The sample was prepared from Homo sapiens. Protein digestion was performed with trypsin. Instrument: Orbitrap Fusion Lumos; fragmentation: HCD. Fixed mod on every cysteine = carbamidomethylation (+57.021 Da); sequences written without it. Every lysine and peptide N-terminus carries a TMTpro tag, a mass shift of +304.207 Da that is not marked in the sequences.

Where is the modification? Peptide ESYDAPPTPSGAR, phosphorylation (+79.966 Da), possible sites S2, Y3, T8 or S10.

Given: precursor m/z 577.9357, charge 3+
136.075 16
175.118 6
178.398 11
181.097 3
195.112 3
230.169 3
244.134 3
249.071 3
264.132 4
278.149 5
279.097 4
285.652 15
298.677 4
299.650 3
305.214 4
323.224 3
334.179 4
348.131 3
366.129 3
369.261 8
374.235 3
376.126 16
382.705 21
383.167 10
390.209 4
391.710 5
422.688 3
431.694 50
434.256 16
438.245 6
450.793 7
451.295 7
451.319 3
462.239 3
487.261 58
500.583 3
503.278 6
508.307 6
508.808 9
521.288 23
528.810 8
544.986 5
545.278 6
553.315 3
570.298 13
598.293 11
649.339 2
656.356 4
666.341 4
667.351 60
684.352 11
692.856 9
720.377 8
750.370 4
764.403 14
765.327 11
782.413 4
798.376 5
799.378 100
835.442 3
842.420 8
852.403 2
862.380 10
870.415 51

The site is T8, that is, ESYDAPPT(ph)PSGAR. Putting the modification on T8 matches y5++ at 244.134, y4+ at 390.209 and y5+ at 487.261; putting it on S10 does not. The evidence from y8++ at 431.694, b4+ at 799.378 and b5+ at 870.415 fits T8 and not Y3. It is T8, and not S2, that fits y8++ at 431.694, b4+ at 799.378 and b5+ at 870.415.

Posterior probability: 99%
Fragment annotation: 175.118 -> y1+ +R; 390.209 -> y4+ +SGA; 487.261 -> y5+ +P; 244.134 -> y5++; 765.327 -> y7+ +PT(ph); 383.167 -> y7++; 862.380 -> y8+ +P; 431.694 -> y8++; 434.256 -> b1+ +E; 521.288 -> b2+ +S; 684.352 -> b3+ +Y; 799.378 -> b4+ +D; 870.415 -> b5+ +A; 570.298 -> y6-H3PO4+; 285.652 -> y6-H3PO4++; 667.351 -> y7-H3PO4+; 334.179 -> y7-H3PO4++; 764.403 -> y8-H3PO4+; 382.705 -> y8-H3PO4++; 422.688 -> y8-H2O++; 835.442 -> y9-H3PO4+; 503.278 -> b2-H2O+; 666.341 -> b3-H2O+; 852.403 -> b5-H2O+; 656.356 -> a3+; 842.420 -> a5+; 545.278 -> precursor-H3PO4+++; 195.112 -> int(PP); 279.097 -> int(YD); 366.129 -> int(SYD); 376.126 -> int(PPT(ph)); 136.075 -> Imm-Y; 305.214 -> tag ion